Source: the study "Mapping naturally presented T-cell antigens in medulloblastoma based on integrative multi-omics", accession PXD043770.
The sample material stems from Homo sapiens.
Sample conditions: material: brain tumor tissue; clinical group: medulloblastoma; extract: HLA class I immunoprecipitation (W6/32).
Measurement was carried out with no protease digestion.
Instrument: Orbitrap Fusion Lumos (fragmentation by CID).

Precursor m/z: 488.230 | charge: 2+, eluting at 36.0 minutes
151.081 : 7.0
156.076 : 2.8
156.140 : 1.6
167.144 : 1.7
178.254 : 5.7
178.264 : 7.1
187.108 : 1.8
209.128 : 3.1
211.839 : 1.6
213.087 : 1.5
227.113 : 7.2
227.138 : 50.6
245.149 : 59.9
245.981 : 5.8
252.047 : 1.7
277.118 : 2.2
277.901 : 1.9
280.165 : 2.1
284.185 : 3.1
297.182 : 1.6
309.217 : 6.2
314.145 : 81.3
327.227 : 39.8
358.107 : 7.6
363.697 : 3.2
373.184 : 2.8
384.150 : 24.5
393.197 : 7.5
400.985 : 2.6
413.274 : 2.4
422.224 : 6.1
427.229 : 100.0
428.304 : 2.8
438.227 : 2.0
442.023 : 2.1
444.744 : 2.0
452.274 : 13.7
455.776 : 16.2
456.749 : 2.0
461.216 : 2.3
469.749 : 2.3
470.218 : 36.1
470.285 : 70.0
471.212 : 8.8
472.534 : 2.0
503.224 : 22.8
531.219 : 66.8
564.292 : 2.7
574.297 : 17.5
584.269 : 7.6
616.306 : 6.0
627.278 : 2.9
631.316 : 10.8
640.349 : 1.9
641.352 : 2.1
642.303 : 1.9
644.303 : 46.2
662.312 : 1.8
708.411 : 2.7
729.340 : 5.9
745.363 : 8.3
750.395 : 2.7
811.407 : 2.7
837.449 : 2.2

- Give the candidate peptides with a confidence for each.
  ETNGFISAH
Confidence: very strong

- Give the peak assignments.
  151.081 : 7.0 n/a
156.076 : 2.8 y1
156.140 : 1.6 n/a
167.144 : 1.7 n/a
178.254 : 5.7 n/a
178.264 : 7.1 n/a
187.108 : 1.8 n/a
209.128 : 3.1 n/a
211.839 : 1.6 n/a
213.087 : 1.5 b2-H2O
227.113 : 7.2 y2
227.138 : 50.6 n/a
245.149 : 59.9 n/a
245.981 : 5.8 n/a
252.047 : 1.7 n/a
277.118 : 2.2 n/a
277.901 : 1.9 n/a
280.165 : 2.1 n/a
284.185 : 3.1 n/a
297.182 : 1.6 n/a
309.217 : 6.2 n/a
314.145 : 81.3 y3
327.227 : 39.8 n/a
358.107 : 7.6 n/a
363.697 : 3.2 n/a
373.184 : 2.8 y7(2+)
384.150 : 24.5 b4-H2O
393.197 : 7.5 n/a
400.985 : 2.6 n/a
413.274 : 2.4 n/a
422.224 : 6.1 n/a
427.229 : 100.0 y4
428.304 : 2.8 n/a
438.227 : 2.0 n/a
442.023 : 2.1 n/a
444.744 : 2.0 n/a
452.274 : 13.7 n/a
455.776 : 16.2 n/a
456.749 : 2.0 n/a
461.216 : 2.3 n/a
469.749 : 2.3 n/a
470.218 : 36.1 n/a
470.285 : 70.0 n/a
471.212 : 8.8 n/a
472.534 : 2.0 n/a
503.224 : 22.8 n/a
531.219 : 66.8 b5-H2O
564.292 : 2.7 n/a
574.297 : 17.5 y5
584.269 : 7.6 n/a
616.306 : 6.0 n/a
627.278 : 2.9 n/a
631.316 : 10.8 y6
640.349 : 1.9 n/a
641.352 : 2.1 n/a
642.303 : 1.9 n/a
644.303 : 46.2 b6-H2O
662.312 : 1.8 b6
708.411 : 2.7 n/a
729.340 : 5.9 n/a
745.363 : 8.3 y7
750.395 : 2.7 n/a
811.407 : 2.7 n/a
837.449 : 2.2 n/a

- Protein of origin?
  Mesoderm induction early response protein 3 (MIER3, Q7Z3K6), residues 531 to 539.

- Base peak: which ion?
  The ion at m/z 427.229 is y4, corresponding to the last 4 residues (ISAH), charge 1+.